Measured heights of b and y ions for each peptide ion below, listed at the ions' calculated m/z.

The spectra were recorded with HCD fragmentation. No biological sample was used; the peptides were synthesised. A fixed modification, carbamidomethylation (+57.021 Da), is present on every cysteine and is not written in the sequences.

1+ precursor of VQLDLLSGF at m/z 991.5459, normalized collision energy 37
166.086;8.0 y1
223.108;6.7 y2
228.134;100.0 b2
310.140;5.2 y3
341.218;12.7 b3
456.245;27.2 b4
569.329;4.8 b5

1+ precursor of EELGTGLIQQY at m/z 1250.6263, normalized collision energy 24
182.081;2.7 y1
310.140;9.7 y2
429.198;1.0 b4
438.198;41.4 y3
530.246;3.1 b5
551.282;21.0 y4
587.267;5.3 b6
700.351;57.7 b7
721.388;22.3 y6
813.435;100.0 b8
822.436;14.6 y7
879.457;46.3 y8
941.494;61.6 b9
992.541;40.4 y9
1069.552;85.3 b10
1121.584;1.5 y10

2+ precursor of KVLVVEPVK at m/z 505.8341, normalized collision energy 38
147.113;29.1 y1
228.171;9.9 b2
246.181;9.1 y2
270.199;0.2 b5²⁺
334.721;0.6 b6²⁺
341.255;4.3 b3
343.234;100.0 y3
383.247;0.3 b7²⁺
440.323;4.5 b4
472.277;9.5 y4
539.392;3.4 b5
571.345;11.5 y5
668.434;8.3 b6
670.413;10.8 y6
765.487;1.3 b7
783.497;27.5 y7
864.555;0.6 b8
882.566;8.4 y8

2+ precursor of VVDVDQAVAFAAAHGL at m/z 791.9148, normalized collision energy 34
199.144;48.5 b2
314.171;100.0 b3
326.182;71.4 y3
379.203;1.8 y8²⁺
397.219;22.9 y4
413.239;6.4 b4
468.257;23.0 y5
528.266;7.1 b5
539.294;26.1 y6
656.325;4.3 b6
686.362;24.0 y7
727.362;11.9 b7
757.399;48.6 y8
856.468;30.6 y9
927.505;27.7 y10
1055.563;10.7 y11
1170.590;31.5 y12
1269.659;5.8 y13
1384.686;20.1 y14

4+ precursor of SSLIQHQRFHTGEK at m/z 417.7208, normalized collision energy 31
147.113;32.2 y1
175.071;28.9 b2
217.616;0.8 y4²⁺
276.155;4.7 y2
286.145;0.9 y5²⁺
288.155;3.0 b3
333.177;17.3 y3
334.842;0.9 y8³⁺
380.528;9.4 y9³⁺
423.215;4.7 y10³⁺
434.225;27.1 y4
437.730;7.4 y7²⁺
460.909;42.1 y11³⁺
498.604;34.2 y12³⁺
501.759;24.8 y8²⁺
527.615;20.5 y13³⁺
570.289;100.0 y9²⁺
571.283;26.3 y5
634.318;78.7 y10²⁺
690.860;77.1 y11²⁺
696.860;2.4 b12²⁺
718.352;8.4 y6
747.402;2.9 y12²⁺
874.453;5.0 y7
1002.512;5.0 y8
1139.570;3.4 y9

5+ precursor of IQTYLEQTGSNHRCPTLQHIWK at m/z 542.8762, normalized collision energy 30
147.113;50.5 y1
242.150;72.8 b2
292.171;17.0 y4²⁺
333.192;67.0 y2
343.198;60.0 b3
446.276;18.0 y3
506.261;60.4 b4
559.619;26.5 y13³⁺
578.627;66.1 y14³⁺
583.335;19.8 y4
612.309;100.0 y15³⁺
619.345;24.3 b5
654.995;21.5 y16³⁺
698.010;20.2 y17³⁺
735.704;31.2 y18³⁺
738.388;22.7 y11²⁺
748.388;16.9 b6
867.436;22.1 y14²⁺

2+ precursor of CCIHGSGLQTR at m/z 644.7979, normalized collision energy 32
175.119;46.7 y1
321.069;49.3 b2
428.225;39.6 y8²⁺
434.153;17.6 b3
484.767;17.9 y9²⁺
564.783;19.8 y10²⁺
571.212;18.0 b4
661.363;17.3 y6
718.384;100.0 y7
855.443;96.4 y8
968.527;17.2 y9

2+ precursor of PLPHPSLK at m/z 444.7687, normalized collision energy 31
147.113;22.9 y1
211.144;35.3 b2
260.197;8.3 y2
291.174;3.6 y5²⁺
308.197;1.3 b3
339.700;34.5 y6²⁺
347.229;6.2 y3
396.242;4.3 y7²⁺
444.282;98.6 y4
581.341;8.1 y5
629.341;2.4 b6
678.393;100.0 y6
791.477;4.8 y7

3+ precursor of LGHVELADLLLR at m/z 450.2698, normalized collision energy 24
175.119;12.4 y1
201.147;3.8 y3²⁺
204.124;0.4 b4²⁺
257.689;9.6 y4²⁺
268.645;4.5 b5²⁺
288.203;60.3 y2
308.172;5.5 b3
315.203;2.7 y5²⁺
325.187;6.7 b6²⁺
350.721;1.6 y6²⁺
360.706;6.2 b7²⁺
401.287;100.0 y3
407.240;7.2 b4
407.263;0.5 y7²⁺
418.219;17.9 b8²⁺
474.761;2.4 b9²⁺
514.371;46.9 y4
531.303;0.4 b10²⁺
536.283;36.1 b5
618.359;2.4 y11²⁺
629.398;87.5 y5
649.367;41.3 b6
700.435;17.3 y6
720.404;16.4 b7
813.519;1.8 y7
835.431;49.5 b8
942.562;0.7 y8
948.515;12.7 b9
1041.630;0.8 y9
1061.599;0.9 b10

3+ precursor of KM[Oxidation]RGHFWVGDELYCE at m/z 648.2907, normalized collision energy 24
148.060;29.6 y1
308.091;83.1 y2
387.197;1.7 b6²⁺
471.154;10.4 y3
529.771;3.4 b8²⁺
615.795;7.7 b10²⁺
626.319;1.1 b5
680.317;22.9 b11²⁺
736.859;81.2 b12²⁺
773.388;1.9 b6
818.390;100.0 b13²⁺
898.406;17.4 b14²⁺

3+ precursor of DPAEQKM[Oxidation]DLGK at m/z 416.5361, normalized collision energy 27
147.113;10.5 y1
204.134;21.0 y2
213.087;20.7 b2
284.124;11.0 b3
290.144;2.0 y5²⁺
317.218;32.6 y3
354.191;10.0 y6²⁺
408.681;5.9 b7²⁺
413.167;4.8 b4
418.221;13.6 y7²⁺
432.245;15.8 y4
466.195;2.5 b8²⁺
482.742;14.8 y8²⁺
518.261;100.0 y9²⁺
541.225;1.3 b5
566.787;26.8 y10²⁺
579.281;15.3 y5
669.320;1.2 b6
707.376;7.7 y6
816.356;1.5 b7
835.434;4.9 y7
964.477;0.7 y8

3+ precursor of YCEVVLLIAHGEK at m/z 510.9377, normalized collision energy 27
147.113;20.4 y1
324.101;43.9 b2
327.682;16.8 y6²⁺
333.177;18.1 y3
384.224;20.8 y7²⁺
440.766;19.7 y8²⁺
453.144;15.7 b3
470.236;31.0 y4
490.300;19.6 y9²⁺
539.835;23.0 y10²⁺
541.273;81.3 y5
552.212;25.7 b4
604.356;73.1 y11²⁺
651.281;39.7 b5
654.357;100.0 y6
684.371;67.2 y12²⁺
764.365;37.0 b6
767.441;59.1 y7
877.449;12.9 b7
880.525;47.0 y8
979.594;21.2 y9
1078.662;4.9 y10

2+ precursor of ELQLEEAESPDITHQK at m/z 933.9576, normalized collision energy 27
147.113;4.1 y1
243.134;10.8 b2
275.171;10.3 y2
371.193;46.4 b3
412.230;13.6 y3
484.277;15.5 b4
513.278;21.2 y4
613.319;12.3 b5
626.362;13.2 y5
741.389;4.1 y6
742.362;12.0 b6
748.865;6.9 y13²⁺
812.894;15.3 y14²⁺
813.399;24.9 b7
838.442;44.3 y7
925.474;100.0 y8
942.441;10.5 b8
1029.474;7.1 b9
1054.516;29.4 y9
1125.553;34.0 y10
1254.596;31.3 y11
1354.637;3.7 b12
1383.639;34.7 y12
1496.723;19.0 y13